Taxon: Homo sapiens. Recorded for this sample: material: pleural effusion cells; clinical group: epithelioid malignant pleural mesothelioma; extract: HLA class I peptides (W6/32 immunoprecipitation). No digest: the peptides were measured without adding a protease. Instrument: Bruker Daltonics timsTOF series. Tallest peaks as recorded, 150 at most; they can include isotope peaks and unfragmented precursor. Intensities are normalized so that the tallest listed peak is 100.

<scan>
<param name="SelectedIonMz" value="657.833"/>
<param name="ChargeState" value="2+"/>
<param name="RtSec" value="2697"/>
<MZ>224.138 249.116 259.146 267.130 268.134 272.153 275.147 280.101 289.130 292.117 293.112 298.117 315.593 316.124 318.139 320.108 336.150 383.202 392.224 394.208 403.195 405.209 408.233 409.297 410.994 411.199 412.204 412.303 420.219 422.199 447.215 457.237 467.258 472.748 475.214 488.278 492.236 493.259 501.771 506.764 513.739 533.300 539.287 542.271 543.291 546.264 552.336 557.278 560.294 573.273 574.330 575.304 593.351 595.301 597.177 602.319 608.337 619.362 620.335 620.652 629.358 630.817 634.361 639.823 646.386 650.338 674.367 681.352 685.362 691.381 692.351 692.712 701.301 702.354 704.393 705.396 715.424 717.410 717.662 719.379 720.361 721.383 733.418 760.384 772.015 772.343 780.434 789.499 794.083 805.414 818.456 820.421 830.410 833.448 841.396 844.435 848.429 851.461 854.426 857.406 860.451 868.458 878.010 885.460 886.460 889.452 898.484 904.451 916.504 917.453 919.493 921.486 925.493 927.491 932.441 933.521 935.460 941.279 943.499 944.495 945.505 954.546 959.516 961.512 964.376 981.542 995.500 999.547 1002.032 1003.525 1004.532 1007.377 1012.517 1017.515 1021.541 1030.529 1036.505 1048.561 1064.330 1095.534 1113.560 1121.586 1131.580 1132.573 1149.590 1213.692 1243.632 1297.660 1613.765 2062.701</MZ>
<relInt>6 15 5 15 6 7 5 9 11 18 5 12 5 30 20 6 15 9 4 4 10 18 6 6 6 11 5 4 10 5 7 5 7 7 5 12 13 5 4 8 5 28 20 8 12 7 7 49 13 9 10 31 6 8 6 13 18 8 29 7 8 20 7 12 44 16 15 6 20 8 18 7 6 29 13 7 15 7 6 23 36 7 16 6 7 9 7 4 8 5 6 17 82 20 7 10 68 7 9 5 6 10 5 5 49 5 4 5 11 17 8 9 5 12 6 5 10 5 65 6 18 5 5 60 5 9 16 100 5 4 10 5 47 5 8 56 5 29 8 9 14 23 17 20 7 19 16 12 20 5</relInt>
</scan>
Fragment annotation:
267.13	y2
467.26	y4
595.30	y5
886.46	y7
999.55	y8
316.12	b2
720.36	b5
848.43	b6
961.51	b7
1048.56	b8
1149.59	b9
575.30	b9^2
249.12	y2-H2O
336.15	y3-H2O
868.46	y7-H2O
981.54	y8-H2O
298.12	b2-H2O
411.20	b3-H2O
539.29	b4-H2O
702.35	b5-H2O
830.41	b6-H2O
943.50	b7-H2O
472.75	b7-NH3^2
1030.53	b8-H2O
1131.58	b9-H2O
1132.57	b9-NH3
820.42	a6
933.52	a7
1121.59	a9
405.21	YQL internal
420.22	KYQ internal
492.24	YQLS internal
533.30	LKYQ internal
268.13	y2+i
412.20	b3-H2O+i
944.50	b7-H2O+i
Rank 1: EWLKYQLSTF (99%)
Modifications: none; Molecular formula: C64H91N13O17; Calculated mass: 1313.6656 Da; Share of listed intensity explained: 45%; Backbone bonds with an ion: 7 of 9; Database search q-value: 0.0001; Precursor neutral mass: 1313.651 Da; Residues whose order the peaks leave open: E1-W2, K4-Y5